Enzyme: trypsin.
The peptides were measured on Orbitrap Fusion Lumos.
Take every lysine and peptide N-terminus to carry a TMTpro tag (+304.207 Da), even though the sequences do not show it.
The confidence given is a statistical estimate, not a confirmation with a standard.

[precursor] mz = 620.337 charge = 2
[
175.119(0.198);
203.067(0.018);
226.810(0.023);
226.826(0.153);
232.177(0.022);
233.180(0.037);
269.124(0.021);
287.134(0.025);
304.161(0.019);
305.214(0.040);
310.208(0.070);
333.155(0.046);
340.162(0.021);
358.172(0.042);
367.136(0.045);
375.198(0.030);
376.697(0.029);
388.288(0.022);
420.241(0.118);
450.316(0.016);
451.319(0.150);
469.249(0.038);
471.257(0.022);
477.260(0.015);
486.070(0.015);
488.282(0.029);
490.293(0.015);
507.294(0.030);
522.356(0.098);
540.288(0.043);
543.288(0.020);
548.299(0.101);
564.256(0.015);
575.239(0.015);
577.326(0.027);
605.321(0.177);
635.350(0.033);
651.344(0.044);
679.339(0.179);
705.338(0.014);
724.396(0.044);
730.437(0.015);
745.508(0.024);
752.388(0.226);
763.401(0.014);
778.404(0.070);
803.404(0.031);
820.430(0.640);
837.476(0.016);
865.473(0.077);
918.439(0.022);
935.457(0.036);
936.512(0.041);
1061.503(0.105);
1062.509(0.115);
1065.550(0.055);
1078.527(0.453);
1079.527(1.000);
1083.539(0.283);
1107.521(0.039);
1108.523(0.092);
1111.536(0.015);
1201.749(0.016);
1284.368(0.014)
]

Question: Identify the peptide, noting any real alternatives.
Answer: DGQFIAER [secure]

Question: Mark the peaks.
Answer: 820.430 = y(7); 752.388 = b(4); 175.119 = y(1); 605.321 = b(3); 420.241 = b(1); 865.473 = b(5); 1065.550 = b(7); 333.155 = int. GQF; 724.396 = a(4); 358.172 = y(3)-NH3; 936.512 = b(6); 305.214 = intact tag; 635.350 = y(5); 803.404 = y(7)-NH3; 375.198 = y(3); 488.282 = y(4); 577.326 = a(3); 287.134 = y(2)-NH3; 471.257 = y(4)-NH3; 304.161 = y(2); 837.476 = a(5); 477.260 = b(2); 763.401 = y(6)

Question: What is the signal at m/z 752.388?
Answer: Peak m/z 752.388 -> b(4): the first 4 residues (DGQF), charge 1+.

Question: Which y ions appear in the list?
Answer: y1, y2, y3, y4, y5, y6 and y7.